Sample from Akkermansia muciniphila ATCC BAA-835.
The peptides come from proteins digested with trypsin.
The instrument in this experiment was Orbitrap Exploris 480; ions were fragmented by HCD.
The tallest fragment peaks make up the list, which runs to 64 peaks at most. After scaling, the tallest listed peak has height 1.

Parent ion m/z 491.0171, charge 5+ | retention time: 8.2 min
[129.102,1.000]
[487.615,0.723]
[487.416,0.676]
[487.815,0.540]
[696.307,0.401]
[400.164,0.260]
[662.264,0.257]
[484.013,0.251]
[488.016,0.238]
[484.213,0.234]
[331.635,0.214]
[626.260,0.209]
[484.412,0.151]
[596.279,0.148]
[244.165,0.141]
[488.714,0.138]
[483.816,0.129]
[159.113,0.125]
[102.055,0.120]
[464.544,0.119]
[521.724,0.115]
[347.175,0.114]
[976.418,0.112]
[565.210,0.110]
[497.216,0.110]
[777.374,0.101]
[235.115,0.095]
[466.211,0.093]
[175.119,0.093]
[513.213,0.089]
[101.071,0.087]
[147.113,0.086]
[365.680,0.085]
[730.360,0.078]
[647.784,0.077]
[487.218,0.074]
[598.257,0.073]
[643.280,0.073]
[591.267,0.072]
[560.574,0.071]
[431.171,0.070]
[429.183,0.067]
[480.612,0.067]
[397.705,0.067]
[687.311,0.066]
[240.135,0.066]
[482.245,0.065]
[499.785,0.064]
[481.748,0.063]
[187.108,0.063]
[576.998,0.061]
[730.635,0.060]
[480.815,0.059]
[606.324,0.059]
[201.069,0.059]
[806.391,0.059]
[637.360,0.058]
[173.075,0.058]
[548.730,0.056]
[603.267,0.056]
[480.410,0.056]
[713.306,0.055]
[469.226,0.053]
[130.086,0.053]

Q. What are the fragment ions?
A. 101.071 immonium Q, 102.055 a1, 129.102 y1-H2O, 130.086 y1-NH3, 147.113 y1, 173.075 internal CP-CO, 201.069 internal CP, 244.165 y2, 331.635 y6++, 347.175 y3, 400.164 b4-H2O, 429.183 b8-H2O++, 464.544 y13+++, 487.416 parent-H2O^5, 487.615 parent-NH3^5, 487.815 parent-NH3^5 M+1, 488.016 parent-NH3^5 M+2, 488.714 y9++, 497.216 b5-H2O, 521.724 b10-H2O++, 560.574 y16+++, 565.210 y5, 596.279 y11++, 603.267 y17+++, 626.260 b6-H2O, 647.784 y12++, 662.264 y6, 687.311 y13-H2O++, 696.307 y13++, 976.418 y9

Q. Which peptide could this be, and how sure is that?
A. EGKCPEKCGQPCSKGEKPCDCPK (confidence 99%)

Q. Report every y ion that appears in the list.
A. y1, y2, y3, y5, y6, y9, y11, y12, y13, y16 and y17.

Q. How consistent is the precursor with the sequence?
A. The theoretical value, m/z 491.0177, yields a relative error of -1.2 ppm.

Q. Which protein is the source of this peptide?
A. Metallothionein (Amuc_1311, B2URQ0), residues 51 to 73.

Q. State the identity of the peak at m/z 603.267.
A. mz=603.267; ion=y17+++; description=the last 17 residues (KCGQPCSKGEKPCDCPK), charge 3+